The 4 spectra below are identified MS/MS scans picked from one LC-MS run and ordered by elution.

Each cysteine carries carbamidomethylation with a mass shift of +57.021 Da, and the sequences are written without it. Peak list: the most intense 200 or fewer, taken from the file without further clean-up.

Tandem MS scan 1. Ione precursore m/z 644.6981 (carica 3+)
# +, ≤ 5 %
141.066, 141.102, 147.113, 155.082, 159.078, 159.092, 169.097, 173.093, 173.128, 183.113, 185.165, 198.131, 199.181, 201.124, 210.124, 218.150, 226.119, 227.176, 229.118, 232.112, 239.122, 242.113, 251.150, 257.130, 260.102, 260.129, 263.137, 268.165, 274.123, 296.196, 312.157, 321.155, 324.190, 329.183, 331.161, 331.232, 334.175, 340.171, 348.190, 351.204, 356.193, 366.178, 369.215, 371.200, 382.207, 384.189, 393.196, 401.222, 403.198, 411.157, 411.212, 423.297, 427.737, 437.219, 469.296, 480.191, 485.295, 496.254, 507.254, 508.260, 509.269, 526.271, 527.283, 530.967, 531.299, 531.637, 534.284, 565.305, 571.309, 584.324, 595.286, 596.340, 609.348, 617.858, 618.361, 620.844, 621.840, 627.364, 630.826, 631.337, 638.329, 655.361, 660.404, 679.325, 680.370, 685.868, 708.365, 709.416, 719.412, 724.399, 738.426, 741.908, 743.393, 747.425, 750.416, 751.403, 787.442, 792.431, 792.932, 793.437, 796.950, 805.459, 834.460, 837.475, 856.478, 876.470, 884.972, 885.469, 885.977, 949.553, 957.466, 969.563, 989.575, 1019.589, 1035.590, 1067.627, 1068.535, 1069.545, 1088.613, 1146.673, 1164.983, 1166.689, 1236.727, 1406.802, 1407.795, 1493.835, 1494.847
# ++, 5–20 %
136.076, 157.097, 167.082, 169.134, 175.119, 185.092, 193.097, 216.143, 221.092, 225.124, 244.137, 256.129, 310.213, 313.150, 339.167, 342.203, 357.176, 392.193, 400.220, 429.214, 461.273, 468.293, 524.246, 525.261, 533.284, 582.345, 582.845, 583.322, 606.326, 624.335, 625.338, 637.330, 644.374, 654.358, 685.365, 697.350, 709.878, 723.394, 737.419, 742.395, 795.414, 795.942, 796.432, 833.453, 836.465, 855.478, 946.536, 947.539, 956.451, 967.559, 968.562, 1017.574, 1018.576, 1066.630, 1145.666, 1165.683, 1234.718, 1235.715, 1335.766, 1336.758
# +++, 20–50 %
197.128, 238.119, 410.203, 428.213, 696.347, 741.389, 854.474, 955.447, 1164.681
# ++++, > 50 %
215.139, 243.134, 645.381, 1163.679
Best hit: ELVPSATAPVILSADHLAK, secure, 99%
Modified residues: none
Formula: C87H146N22O27
Share of listed intensity explained: 60%
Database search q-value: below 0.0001
Peaks accounted for: 147.113 [y1+] | 218.150 [y2+] | 331.232 [y3+] | 468.293 [y4+] | 583.322 [y5+] | 654.358 [y6+] | 741.389 [y7+] | 371.200 [y7++] | 854.474 [y8+] | 427.737 [y8++] | 967.559 [y9+] | 1066.630 [y10+] | 1163.679 [y11+] | 582.345 [y11++] | 1234.718 [y12+] | 617.858 [y12++] | 1335.766 [y13+] | 1406.802 [y14+] | 1493.835 [y15+] | 747.425 [y15++] | 795.942 [y16++] | 530.967 [y16+++] | 243.134 [b2+] | 342.203 [b3+] | 201.124 [y2-NH3+] | 565.305 [y5-H2O+] | 637.330 [y6-NH3+] | 836.465 [y8-H2O+] | 949.553 [y9-H2O+] | 1145.666 [y11-H2O+] | 609.348 [y12-NH3++] | 225.124 [b2-H2O+] | 324.190 [b3-H2O+] | 751.403 [b8-H2O+] | 792.431 [b16-H2O++] | 215.139 [a2+] | 141.066 [int(SA-H2O)] | 141.102 [int(AP-CO)] | 155.082 [int(AT-H2O)] | 157.097 [int(PS-CO)] | 159.078 [int(SA)] | 167.082 [int(PS-H2O)] | 169.097 [int(AP)] | 169.134 [int(VP-CO)] | 173.093 [int(AT)] | 185.092 [int(PS)] | 197.128 [int(VP)] | 199.181 [int(IL-CO)] | 227.176 [int(IL)] | 238.119 [int(PSA-H2O)] | 251.150 [int(HL)] | 256.129 [int(PSA)] | 268.165 [int(APV)] | 310.213 [int(LVP)] | 331.161 [int(SATA)] | 357.176 [int(PSAT)] | 366.178 [int(DHL)] | 369.215 [int(TAPV)] | 423.297 [int(PVIL)] | 428.213 [int(PSATA)] | 198.131 [int(VP) iso1] | 216.143 [a2+ iso1] | 239.122 [int(PSA-H2O) iso1] | 244.137 [b2+ iso1] | 257.130 [int(PSA) iso1] | 429.214 [int(PSATA) iso1] | 469.296 [y4+ iso1] | 531.299 [y16+++ iso1] | 531.637 [y16+++ iso2] | 582.845 [y11++ iso1] | 584.324 [y5+ iso1] | 618.361 [y12++ iso1] | 638.329 [y6-NH3+ iso1] | 655.361 [y6+ iso1] | 742.395 [y7+ iso1] | 743.393 [y7+ iso2] | 792.932 [b16-H2O++ iso1] | 793.437 [b16-H2O++ iso2] | 837.475 [y8-H2O+ iso1] | 855.478 [y8+ iso1] | 856.478 [y8+ iso2] | 968.562 [y9+ iso1] | 969.563 [y9+ iso2] | 1067.627 [y10+ iso1] | 1146.673 [y11-H2O+ iso1] | 1164.681 [y11+ iso1] | 1165.683 [y11+ iso2] | 1166.689 [y11+ iso3] | 1235.715 [y12+ iso1] | 1236.727 [y12+ iso2] | 1336.758 [y13+ iso1] | 1407.795 [y14+ iso1] | 1494.847 [y15+ iso1]
Likely co-fragmented peptide: GYICVYPFNR [z=2] - 175.119 [y1+] | 221.092 [b2+] | 334.175 [b3+] | 533.284 [y4+] | 696.347 [y5+] | 795.414 [y6+] | 955.447 [y7+] | 1068.535 [y8+]

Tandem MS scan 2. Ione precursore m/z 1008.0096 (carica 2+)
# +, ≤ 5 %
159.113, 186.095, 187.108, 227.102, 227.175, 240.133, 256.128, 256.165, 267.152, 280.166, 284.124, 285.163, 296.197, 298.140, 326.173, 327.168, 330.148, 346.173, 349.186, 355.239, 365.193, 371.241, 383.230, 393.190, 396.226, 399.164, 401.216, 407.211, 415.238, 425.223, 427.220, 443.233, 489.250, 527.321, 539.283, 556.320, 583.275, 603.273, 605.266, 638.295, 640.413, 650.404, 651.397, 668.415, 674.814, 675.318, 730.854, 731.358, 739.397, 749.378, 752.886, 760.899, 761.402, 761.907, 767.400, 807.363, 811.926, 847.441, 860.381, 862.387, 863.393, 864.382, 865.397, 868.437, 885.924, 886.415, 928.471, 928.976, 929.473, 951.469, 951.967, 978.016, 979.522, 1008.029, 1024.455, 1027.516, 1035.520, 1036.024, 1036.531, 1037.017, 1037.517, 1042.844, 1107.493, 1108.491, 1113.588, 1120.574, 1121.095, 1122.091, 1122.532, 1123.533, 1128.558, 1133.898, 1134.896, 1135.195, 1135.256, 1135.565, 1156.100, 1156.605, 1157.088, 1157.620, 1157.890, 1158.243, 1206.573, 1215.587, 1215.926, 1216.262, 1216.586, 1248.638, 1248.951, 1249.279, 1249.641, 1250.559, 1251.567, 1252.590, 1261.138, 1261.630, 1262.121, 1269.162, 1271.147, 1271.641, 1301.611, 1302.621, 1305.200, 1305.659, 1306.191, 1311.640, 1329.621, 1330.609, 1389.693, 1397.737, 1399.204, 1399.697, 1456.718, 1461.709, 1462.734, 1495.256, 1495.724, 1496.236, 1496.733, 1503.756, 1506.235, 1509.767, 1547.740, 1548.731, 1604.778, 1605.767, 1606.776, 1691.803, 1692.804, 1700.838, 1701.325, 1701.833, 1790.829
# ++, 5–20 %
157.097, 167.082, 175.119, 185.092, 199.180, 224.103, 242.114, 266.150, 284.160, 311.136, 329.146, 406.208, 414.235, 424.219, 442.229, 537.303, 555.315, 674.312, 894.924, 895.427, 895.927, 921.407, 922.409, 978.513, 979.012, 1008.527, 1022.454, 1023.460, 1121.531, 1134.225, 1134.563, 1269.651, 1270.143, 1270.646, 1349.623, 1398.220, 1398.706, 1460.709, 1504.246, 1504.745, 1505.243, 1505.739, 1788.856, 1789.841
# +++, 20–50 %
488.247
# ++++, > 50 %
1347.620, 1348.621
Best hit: ILPSGSLPEVTGGGFDSPER, secure, 99%
Modified residues: none
Formula: C88H139N23O31
Share of listed intensity explained: 54%
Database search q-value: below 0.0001
Peaks accounted for: 175.119 [y1+] | 401.216 [y3+] | 488.247 [y4+] | 603.273 [y5+] | 807.363 [y7+] | 864.382 [y8+] | 921.407 [y9+] | 1022.454 [y10+] | 1121.531 [y11+] | 1250.559 [y12+] | 1347.620 [y13+] | 674.312 [y13++] | 1460.709 [y14+] | 730.854 [y14++] | 1547.740 [y15+] | 1604.778 [y16+] | 1691.803 [y17+] | 1788.856 [y18+] | 894.924 [y18++] | 951.469 [y19++] | 227.175 [b2+] | 555.315 [b6+] | 1329.621 [y13-H2O+] | 885.924 [y18-H2O++] | 886.415 [y18-NH3++] | 537.303 [b6-H2O+] | 1509.767 [b16-H2O+] | 199.180 [a2+] | 527.321 [a6+] | 157.097 [int(PS-CO)] | 167.082 [int(PS-H2O)] | 185.092 [int(PS)] | 224.103 [int(PSG-H2O)] | 227.102 [int(PE)] | 242.114 [int(PSG)] | 326.173 [int(PEV)] | 329.146 [int(PSGS)] | 427.220 [int(SLPE)] | 442.229 [int(PSGSL)] | 539.283 [int(PSGSLP)] | 186.095 [int(PS) iso1] | 330.148 [int(PSGS) iso1] | 443.233 [int(PSGSL) iso1] | 489.250 [y4+ iso1] | 556.320 [b6+ iso1] | 674.814 [y13++ iso1] | 675.318 [y13++ iso2] | 731.358 [y14++ iso1] | 895.427 [y18++ iso1] | 895.927 [y18++ iso2] | 922.409 [y9+ iso1] | 951.967 [y19++ iso1] | 1023.460 [y10+ iso1] | 1024.455 [y10+ iso2] | 1122.532 [y11+ iso1] | 1123.533 [y11+ iso2] | 1251.567 [y12+ iso1] | 1348.621 [y13+ iso1] | 1349.623 [y13+ iso2] | 1461.709 [y14+ iso1] | 1548.731 [y15+ iso1] | 1692.804 [y17+ iso1]

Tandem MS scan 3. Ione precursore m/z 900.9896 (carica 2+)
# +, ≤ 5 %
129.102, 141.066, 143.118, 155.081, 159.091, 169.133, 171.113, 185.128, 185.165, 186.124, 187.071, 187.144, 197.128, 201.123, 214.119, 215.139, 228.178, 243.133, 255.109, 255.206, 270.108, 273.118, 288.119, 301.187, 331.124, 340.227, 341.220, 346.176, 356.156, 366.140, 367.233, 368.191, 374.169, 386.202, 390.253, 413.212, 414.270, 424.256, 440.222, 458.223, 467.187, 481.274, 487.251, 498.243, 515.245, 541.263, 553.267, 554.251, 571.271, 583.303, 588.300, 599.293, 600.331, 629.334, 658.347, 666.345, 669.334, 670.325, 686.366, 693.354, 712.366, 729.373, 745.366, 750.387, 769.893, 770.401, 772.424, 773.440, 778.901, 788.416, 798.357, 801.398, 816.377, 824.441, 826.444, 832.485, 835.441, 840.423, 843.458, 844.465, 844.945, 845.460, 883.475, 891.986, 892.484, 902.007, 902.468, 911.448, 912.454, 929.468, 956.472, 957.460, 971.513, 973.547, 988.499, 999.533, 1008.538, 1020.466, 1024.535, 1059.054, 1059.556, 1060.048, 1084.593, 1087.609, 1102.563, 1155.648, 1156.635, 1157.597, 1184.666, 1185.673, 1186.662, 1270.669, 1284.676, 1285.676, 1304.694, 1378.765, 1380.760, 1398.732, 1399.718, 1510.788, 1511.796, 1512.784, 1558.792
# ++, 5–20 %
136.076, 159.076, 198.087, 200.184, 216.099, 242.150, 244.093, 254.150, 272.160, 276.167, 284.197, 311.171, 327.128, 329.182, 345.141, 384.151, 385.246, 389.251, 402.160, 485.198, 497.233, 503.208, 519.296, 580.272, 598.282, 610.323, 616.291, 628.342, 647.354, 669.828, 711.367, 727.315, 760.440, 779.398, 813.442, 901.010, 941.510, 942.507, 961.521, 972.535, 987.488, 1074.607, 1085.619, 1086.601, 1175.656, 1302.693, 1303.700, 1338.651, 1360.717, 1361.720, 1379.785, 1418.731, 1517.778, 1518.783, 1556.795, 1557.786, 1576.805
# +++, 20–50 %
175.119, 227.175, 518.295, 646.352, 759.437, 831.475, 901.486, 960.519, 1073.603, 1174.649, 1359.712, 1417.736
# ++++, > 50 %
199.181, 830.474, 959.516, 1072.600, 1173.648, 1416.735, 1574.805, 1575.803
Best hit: LIGTGGETLEALQELTR, secure, 99%
Modified residues: none
Formula: C77H133N21O28
Share of listed intensity explained: 73%
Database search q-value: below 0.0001
Peaks accounted for: 175.119 [y1+] | 276.167 [y2+] | 389.251 [y3+] | 518.295 [y4+] | 646.352 [y5+] | 759.437 [y6+] | 830.474 [y7+] | 959.516 [y8+] | 1072.600 [y9+] | 1173.648 [y10+] | 1302.693 [y11+] | 1359.712 [y12+] | 1416.735 [y13+] | 1517.778 [y14+] | 1574.805 [y15+] | 227.175 [b2+] | 284.197 [b3+] | 385.246 [b4+] | 729.373 [b8+] | 971.513 [b10+] | 813.442 [y7-NH3+] | 941.510 [y8-H2O+] | 1284.676 [y11-H2O+] | 1398.732 [y13-H2O+] | 1399.718 [y13-NH3+] | 750.387 [y14-H2O++] | 1556.795 [y15-H2O+] | 778.901 [y15-H2O++] | 779.398 [y15-NH3++] | 835.441 [y16-H2O++] | 367.233 [b4-H2O+] | 424.256 [b5-H2O+] | 481.274 [b6-H2O+] | 610.323 [b7-H2O+] | 711.367 [b8-H2O+] | 1024.535 [b11-H2O+] | 199.181 [a2+] | 891.986 [precursor-H2O++] | 141.066 [int(GT-H2O)] | 143.118 [int(IG-CO)] | 159.076 [int(GT)] | 171.113 [int(IG)] | 185.128 [int(AL)] | 187.071 [int(GE)] | 187.144 [int(TL-CO)] | 197.128 [int(TL-H2O)] | 198.087 [int(GTG-H2O)] | 215.139 [int(TL)] | 216.099 [int(GTG)] | 242.150 [int(LQ)] | 243.133 [int(LE)] | 244.093 [int(GGE)] | 254.150 [int(IGT-H2O)] | 270.108 [int(GET-H2O)] | 272.160 [int(IGT)] | 273.118 [int(GTGG)] | 288.119 [int(GET)] | 329.182 [int(IGTG)] | 345.141 [int(TGGE)] | 200.184 [a2+ iso1] | 228.178 [b2+ iso1] | 390.253 [y3+ iso1] | 519.296 [y4+ iso1] | 647.354 [y5+ iso1] | 712.366 [b8-H2O+ iso1] | 760.440 [y6+ iso1] | 831.475 [y7+ iso1] | 832.485 [y7+ iso2] | 892.484 [precursor-H2O++ iso1] | 942.507 [y8-H2O+ iso1] | 960.519 [y8+ iso1] | 961.521 [y8+ iso2] | 1073.603 [y9+ iso1] | 1074.607 [y9+ iso2] | 1174.649 [y10+ iso1] | 1175.656 [y10+ iso2] | 1285.676 [y11-H2O+ iso1] | 1303.700 [y11+ iso1] | 1304.694 [y11+ iso2] | 1360.717 [y12+ iso1] | 1361.720 [y12+ iso2] | 1417.736 [y13+ iso1] | 1418.731 [y13+ iso2] | 1518.783 [y14+ iso1] | 1557.786 [y15-H2O+ iso1] | 1558.792 [y15-H2O+ iso2] | 1575.803 [y15+ iso1] | 1576.805 [y15+ iso2]

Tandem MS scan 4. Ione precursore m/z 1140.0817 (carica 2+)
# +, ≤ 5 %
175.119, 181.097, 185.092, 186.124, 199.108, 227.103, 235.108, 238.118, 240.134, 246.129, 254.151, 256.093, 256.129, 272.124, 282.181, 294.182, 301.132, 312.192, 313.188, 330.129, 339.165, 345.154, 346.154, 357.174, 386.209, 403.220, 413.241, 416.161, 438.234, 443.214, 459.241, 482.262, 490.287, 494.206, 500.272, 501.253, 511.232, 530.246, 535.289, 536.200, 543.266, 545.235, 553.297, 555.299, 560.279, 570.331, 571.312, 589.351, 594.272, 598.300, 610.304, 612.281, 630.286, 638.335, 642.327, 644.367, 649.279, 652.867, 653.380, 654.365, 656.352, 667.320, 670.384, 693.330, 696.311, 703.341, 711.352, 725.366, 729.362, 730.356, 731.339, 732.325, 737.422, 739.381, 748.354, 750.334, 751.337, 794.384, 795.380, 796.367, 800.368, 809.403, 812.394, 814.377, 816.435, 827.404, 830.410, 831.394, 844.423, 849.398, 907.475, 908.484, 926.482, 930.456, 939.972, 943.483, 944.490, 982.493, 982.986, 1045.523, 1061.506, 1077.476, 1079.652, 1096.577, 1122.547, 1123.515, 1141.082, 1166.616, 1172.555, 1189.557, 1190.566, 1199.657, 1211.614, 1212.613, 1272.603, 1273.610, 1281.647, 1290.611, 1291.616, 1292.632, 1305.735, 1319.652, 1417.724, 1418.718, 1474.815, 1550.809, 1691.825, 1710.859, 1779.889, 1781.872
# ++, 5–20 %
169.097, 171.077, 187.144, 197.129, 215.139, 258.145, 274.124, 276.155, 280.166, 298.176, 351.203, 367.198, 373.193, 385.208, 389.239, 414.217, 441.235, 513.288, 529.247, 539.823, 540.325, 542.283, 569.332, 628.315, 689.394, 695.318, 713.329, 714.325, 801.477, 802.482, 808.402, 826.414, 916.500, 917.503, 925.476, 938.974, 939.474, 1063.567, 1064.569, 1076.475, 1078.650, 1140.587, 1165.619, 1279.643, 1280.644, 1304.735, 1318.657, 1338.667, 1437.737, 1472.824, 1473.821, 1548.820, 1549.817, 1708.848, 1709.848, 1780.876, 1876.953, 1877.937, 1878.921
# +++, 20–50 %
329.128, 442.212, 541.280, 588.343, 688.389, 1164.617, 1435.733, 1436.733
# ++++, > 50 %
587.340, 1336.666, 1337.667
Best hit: LTTSPACLVGDTFDITPTLEK, secure, 99%
Modified residues: only the fixed ones
Formula: C100H163N23O35S
Share of listed intensity explained: 71%
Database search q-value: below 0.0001
Peaks accounted for: 276.155 [y2+] | 389.239 [y3+] | 490.287 [y4+] | 587.340 [y5+] | 688.389 [y6+] | 801.477 [y7+] | 916.500 [y8+] | 1063.567 [y9+] | 1164.617 [y10+] | 1279.643 [y11+] | 1336.666 [y12+] | 1435.733 [y13+] | 1548.820 [y14+] | 1708.848 [y15+] | 1779.889 [y16+] | 1876.953 [y17+] | 938.974 [y17++] | 982.493 [y18++] | 215.139 [b2+] | 403.220 [b4+] | 500.272 [b5+] | 571.312 [b6+] | 731.339 [b7+] | 844.423 [b8+] | 258.145 [y2-H2O+] | 569.332 [y5-H2O+] | 670.384 [y6-H2O+] | 1318.657 [y12-H2O+] | 1417.724 [y13-H2O+] | 1691.825 [y15-NH3+] | 930.456 [y17-NH3++] | 197.129 [b2-H2O+] | 298.176 [b3-H2O+] | 385.208 [b4-H2O+] | 482.262 [b5-H2O+] | 553.297 [b6-H2O+] | 713.329 [b7-H2O+] | 826.414 [b8-H2O+] | 925.476 [b9-H2O+] | 187.144 [a2+] | 703.341 [a7+] | 816.435 [a8+] | 169.097 [int(PA)] | 181.097 [int(TP-H2O)] | 185.092 [int(SP)] | 199.108 [int(TP)] | 238.118 [int(SPA-H2O)] | 246.129 [int(CL-CO)] | 256.129 [int(SPA)] | 272.124 [int(VGD)] | 274.124 [int(CL)] | 294.182 [int(ITP-H2O)] | 312.192 [int(ITP)] | 329.128 [int(PAC)] | 357.174 [int(TSPA)] | 373.193 [int(CLV)] | 413.241 [int(ITPT)] | 416.161 [int(SPAC)] | 441.235 [int(PTLE)] | 442.212 [int(PACL)] | 541.280 [int(PACLV)] | 598.300 [int(PACLVG)] | 330.129 [int(PAC) iso1] | 386.209 [b4-H2O+ iso1] | 443.214 [int(PACL) iso1] | 542.283 [int(PACLV) iso1] | 570.331 [y5-H2O+ iso1] | 588.343 [y5+ iso1] | 589.351 [y5+ iso2] | 689.394 [y6+ iso1] | 714.325 [b7-H2O+ iso1] | 802.482 [y7+ iso1] | 917.503 [y8+ iso1] | 926.482 [b9-H2O+ iso1] | 939.474 [y17++ iso1] | 939.972 [y17++ iso2] | 982.986 [y18++ iso1] | 1064.569 [y9+ iso1] | 1165.619 [y10+ iso1] | 1166.616 [y10+ iso2] | 1280.644 [y11+ iso1] | 1281.647 [y11+ iso2] | 1319.652 [y12-H2O+ iso1] | 1337.667 [y12+ iso1] | 1338.667 [y12+ iso2] | 1418.718 [y13-H2O+ iso1] | 1436.733 [y13+ iso1] | 1437.737 [y13+ iso2] | 1549.817 [y14+ iso1] | 1550.809 [y14+ iso2] | 1709.848 [y15+ iso1] | 1710.859 [y15+ iso2]

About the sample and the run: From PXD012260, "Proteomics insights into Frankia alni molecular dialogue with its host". Taxonomy: Frankia alni ACN14a. Sample details: strain: ACN14a. Protease used: trypsin. Acquisition instrument: Q Exactive.